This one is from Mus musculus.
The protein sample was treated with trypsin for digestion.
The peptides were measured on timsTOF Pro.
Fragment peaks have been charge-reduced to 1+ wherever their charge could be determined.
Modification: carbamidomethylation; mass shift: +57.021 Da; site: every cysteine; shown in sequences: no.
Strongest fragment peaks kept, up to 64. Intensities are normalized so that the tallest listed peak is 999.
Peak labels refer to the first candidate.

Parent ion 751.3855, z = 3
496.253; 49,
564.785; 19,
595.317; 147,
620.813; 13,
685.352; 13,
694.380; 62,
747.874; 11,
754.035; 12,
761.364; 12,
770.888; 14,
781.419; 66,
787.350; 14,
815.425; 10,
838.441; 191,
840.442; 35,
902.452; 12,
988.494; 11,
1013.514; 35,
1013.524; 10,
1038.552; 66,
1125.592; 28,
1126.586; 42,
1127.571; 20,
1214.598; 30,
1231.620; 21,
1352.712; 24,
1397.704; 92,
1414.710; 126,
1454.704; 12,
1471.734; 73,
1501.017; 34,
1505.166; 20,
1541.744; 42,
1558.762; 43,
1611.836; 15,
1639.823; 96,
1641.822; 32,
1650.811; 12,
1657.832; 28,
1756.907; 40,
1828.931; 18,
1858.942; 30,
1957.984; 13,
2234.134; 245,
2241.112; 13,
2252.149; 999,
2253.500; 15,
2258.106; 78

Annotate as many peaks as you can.
496.253 (y4), 595.317 (y5), 694.380 (y6), 781.419 (y7), 838.441 (y8), 1038.552 (y9), 1125.592 (y10), 1352.712 (y12), 988.494 (y17++), 787.350 (b6), 1013.524 (b8), 1127.571 (b9), 1214.598 (b10), 1414.710 (b11), 1471.734 (b12), 1558.762 (b13), 1657.832 (b14), 1756.907 (b15), 1957.984 (y17-H2O), 1397.704 (b11-NH3), 1454.704 (b12-NH3), 1541.744 (b13-NH3), 770.888 (b13-H2O++), 1639.823 (b14-H2O), 2252.149 (parent)

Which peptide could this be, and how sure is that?
IYNCHVLLNSK[Lactyl]GSVVASYR (90%)